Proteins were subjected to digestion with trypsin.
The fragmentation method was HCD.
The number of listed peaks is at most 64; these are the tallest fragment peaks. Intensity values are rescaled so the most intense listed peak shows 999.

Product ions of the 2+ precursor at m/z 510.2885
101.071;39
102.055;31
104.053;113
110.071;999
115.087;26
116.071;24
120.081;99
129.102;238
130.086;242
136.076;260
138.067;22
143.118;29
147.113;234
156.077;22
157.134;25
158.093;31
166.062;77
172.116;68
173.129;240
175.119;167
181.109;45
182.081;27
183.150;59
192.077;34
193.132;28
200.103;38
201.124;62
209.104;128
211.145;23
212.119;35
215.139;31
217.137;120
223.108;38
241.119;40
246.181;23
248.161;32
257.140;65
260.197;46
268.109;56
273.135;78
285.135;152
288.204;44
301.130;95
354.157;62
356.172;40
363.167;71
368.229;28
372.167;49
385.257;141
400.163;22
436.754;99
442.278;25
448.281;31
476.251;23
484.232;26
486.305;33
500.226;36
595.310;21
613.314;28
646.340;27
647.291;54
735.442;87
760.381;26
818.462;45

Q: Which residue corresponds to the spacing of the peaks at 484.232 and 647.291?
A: The match is tyrosine (Y): gap 163.059, residue mass 163.063.

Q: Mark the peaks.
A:
ion	m/z
y1 +K	147.113
y2 +L	260.197
y6	735.442
y6^2+	368.229
y7^2+ +H	436.754
b2 +FH	285.135
b3 +A	356.172
b4 +Q	484.232
b5 +Y	647.291
b6 +L	760.381
y1-H2O	129.102
y1-NH3	130.086
a2	257.140
int. HA-CO	181.109
int. AQ	200.103
int. HA	209.104
int. AQY	363.167
int. AQYL	476.251
int. HAQY	500.226
imm(Q)	101.071
imm(H)	110.071
imm(F)	120.081
imm(Y)	136.076

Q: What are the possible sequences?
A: FHAQYLLK
Certainty: 99%

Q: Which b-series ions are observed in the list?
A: b2, b3, b4, b5 and b6.

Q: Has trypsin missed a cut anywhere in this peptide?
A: Zero.

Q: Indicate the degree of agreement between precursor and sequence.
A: Against the calculated m/z of 510.2873, the error is +2.4 ppm.

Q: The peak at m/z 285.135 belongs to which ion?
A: The ion b2 gives the peak at m/z 285.135; it corresponds to the first 2 residues (FH), charge 1+.